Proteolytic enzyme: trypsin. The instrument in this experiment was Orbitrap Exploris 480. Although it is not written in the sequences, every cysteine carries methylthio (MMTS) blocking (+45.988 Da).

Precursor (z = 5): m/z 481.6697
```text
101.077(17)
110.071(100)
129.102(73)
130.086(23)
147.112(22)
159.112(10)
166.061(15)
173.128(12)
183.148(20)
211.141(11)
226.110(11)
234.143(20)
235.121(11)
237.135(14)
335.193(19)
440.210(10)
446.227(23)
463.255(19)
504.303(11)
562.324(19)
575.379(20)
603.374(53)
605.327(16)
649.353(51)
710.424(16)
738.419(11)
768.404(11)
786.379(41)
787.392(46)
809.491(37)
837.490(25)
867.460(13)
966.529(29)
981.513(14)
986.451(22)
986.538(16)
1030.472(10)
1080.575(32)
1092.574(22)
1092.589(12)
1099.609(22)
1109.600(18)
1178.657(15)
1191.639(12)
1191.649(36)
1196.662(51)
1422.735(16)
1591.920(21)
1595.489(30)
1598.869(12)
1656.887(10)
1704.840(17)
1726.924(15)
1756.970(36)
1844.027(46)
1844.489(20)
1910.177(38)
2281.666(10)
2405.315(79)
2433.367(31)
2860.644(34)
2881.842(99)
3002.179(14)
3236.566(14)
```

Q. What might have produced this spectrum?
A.
1. VHRPLPHENKPLSLHSVQTSK (prob. 99%)

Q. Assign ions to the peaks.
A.
110.07 immonium H
129.10 y1-H2O+
603.37 b5+
1196.66 y11+
649.35 y6+
809.49 a7+
1080.58 b9+
966.53 b8+
837.49 b7+
446.23 y4-NH3+
130.09 y1-NH3+
147.11 y1+
1099.61 y10+
234.14 y2+
575.38 a5+
463.26 y4+
562.32 y5+
335.19 y3+
986.54 y9+
1178.66 y11-H2O+
237.14 b2+
1191.64 b10-NH3+
504.30 internal HRPL
768.40 y7-H2O+

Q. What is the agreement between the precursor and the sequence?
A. The calculated value is m/z 481.6700, and the resulting error is -0.6 ppm.